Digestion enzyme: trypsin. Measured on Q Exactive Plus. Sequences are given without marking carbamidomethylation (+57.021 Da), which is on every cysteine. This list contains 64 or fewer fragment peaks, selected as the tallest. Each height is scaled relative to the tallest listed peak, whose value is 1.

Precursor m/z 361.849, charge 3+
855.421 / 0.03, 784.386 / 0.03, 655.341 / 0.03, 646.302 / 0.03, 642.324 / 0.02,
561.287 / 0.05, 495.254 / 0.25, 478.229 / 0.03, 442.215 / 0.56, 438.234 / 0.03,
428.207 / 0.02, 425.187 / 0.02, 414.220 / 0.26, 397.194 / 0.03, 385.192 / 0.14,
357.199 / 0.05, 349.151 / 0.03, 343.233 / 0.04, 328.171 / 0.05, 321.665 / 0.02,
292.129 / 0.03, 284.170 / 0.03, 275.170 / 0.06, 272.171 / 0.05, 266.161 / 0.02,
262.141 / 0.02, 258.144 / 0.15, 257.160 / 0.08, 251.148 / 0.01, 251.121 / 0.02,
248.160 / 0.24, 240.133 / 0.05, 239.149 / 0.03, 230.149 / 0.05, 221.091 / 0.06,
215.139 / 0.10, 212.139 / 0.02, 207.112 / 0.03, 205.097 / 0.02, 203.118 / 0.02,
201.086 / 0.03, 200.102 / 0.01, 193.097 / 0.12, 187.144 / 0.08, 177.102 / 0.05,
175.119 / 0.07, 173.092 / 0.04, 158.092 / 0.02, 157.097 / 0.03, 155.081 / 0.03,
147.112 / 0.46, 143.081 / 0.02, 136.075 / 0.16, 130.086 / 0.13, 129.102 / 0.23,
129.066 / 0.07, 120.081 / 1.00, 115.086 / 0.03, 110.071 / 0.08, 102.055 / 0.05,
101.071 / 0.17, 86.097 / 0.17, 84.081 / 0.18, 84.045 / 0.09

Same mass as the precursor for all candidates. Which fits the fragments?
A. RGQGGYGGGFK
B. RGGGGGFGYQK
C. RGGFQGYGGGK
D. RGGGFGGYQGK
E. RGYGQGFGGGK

Answer: B, RGGGGGFGYQK. b and y ions matched in the spectrum: 1 for A, 11 for B, 1 for C, 3 for D and 1 for E.

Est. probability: 99%
Ion assignments: imm Q-NH3 = 84.05, imm K-NH3 = 84.08, imm Q = 101.07, imm F = 120.08, y1-H2O = 129.10, y1-NH3 = 130.09, imm Y = 136.08, y1 = 147.11, internal GF-CO = 177.10, b5²⁺ = 193.10, internal GF = 205.10, internal GY = 221.09, y2-H2O = 257.16, y2-NH3 = 258.14, y2 = 275.17, internal YQ = 292.13, y5²⁺ = 321.67, b4 = 328.17, internal GYQ = 349.15, a5 = 357.20, b5 = 385.19, a6 = 414.22, b6-NH3 = 425.19, y3 = 438.23, b6 = 442.22, y4-NH3 = 478.23, y4 = 495.25, y5 = 642.32, b8 = 646.30